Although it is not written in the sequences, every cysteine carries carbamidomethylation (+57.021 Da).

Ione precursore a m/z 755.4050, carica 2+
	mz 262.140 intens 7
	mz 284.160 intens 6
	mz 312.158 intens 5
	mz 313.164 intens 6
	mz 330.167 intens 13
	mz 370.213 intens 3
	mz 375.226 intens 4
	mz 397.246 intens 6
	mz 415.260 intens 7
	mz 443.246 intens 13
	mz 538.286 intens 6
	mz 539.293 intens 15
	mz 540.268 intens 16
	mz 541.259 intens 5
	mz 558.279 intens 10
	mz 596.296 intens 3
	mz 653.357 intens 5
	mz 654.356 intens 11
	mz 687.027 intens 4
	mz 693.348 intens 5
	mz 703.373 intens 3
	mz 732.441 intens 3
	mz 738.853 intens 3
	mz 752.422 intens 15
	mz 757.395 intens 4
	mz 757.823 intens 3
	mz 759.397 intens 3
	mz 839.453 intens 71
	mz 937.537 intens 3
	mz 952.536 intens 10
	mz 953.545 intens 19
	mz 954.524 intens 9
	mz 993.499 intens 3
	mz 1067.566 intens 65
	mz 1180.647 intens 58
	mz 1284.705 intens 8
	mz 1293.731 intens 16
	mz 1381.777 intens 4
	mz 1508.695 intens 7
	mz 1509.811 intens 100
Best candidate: ESILDLSK[+86.0368]YIDK, probable
Share of listed intensity explained: 76% | Backbone bonds with an ion: 9 of 11 | From protein: U6 snRNA-associated Sm-like protein LSm7 (Lsm7, Q9CQQ8) | Protein positions: 10-21 | Protein's organism: Mus musculus | Observed mass: 1508.795 Da | Residues whose order the peaks leave open: E1-S2, D11-K12
Explained peaks:
	mz 262.140 intens 7 [y2]
	mz 284.160 intens 6 [unknown]
	mz 312.158 intens 5 [b3-H2O]
	mz 313.164 intens 6 [unknown]
	mz 330.167 intens 13 [b3]
	mz 370.213 intens 3 [unknown]
	mz 375.226 intens 4 [y3]
	mz 397.246 intens 6 [unknown]
	mz 415.260 intens 7 [unknown]
	mz 443.246 intens 13 [b4]
	mz 538.286 intens 6 [y4]
	mz 539.293 intens 15 [unknown]
	mz 540.268 intens 16 [b5-H2O]
	mz 541.259 intens 5 [unknown]
	mz 558.279 intens 10 [b5]
	mz 596.296 intens 3 [unknown]
	mz 653.357 intens 5 [b6-H2O]
	mz 654.356 intens 11 [unknown]
	mz 687.027 intens 4 [unknown]
	mz 693.348 intens 5 [unknown]
	mz 703.373 intens 3 [unknown]
	mz 732.441 intens 3 [unknown]
	mz 738.853 intens 3 [unknown]
	mz 752.422 intens 15 [y5]
	mz 757.395 intens 4 [unknown]
	mz 757.823 intens 3 [unknown]
	mz 759.397 intens 3 [unknown]
	mz 839.453 intens 71 [y6]
	mz 937.537 intens 3 [unknown]
	mz 952.536 intens 10 [y7]
	mz 953.545 intens 19 [unknown]
	mz 954.524 intens 9 [b8-H2O]
	mz 993.499 intens 3 [unknown]
	mz 1067.566 intens 65 [y8]
	mz 1180.647 intens 58 [y9]
	mz 1284.705 intens 8 [unknown]
	mz 1293.731 intens 16 [y10]
	mz 1381.777 intens 4 [unknown]
	mz 1508.695 intens 7 [unknown]
	mz 1509.811 intens 100 [prec]

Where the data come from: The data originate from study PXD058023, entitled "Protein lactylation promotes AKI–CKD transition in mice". Biological source: Mus musculus. Protein digestion was performed with trypsin. Instrument = timsTOF Pro. These are deconvoluted peaks, so an ion of higher charge, the precursor included, can appear at its 1+ m/z.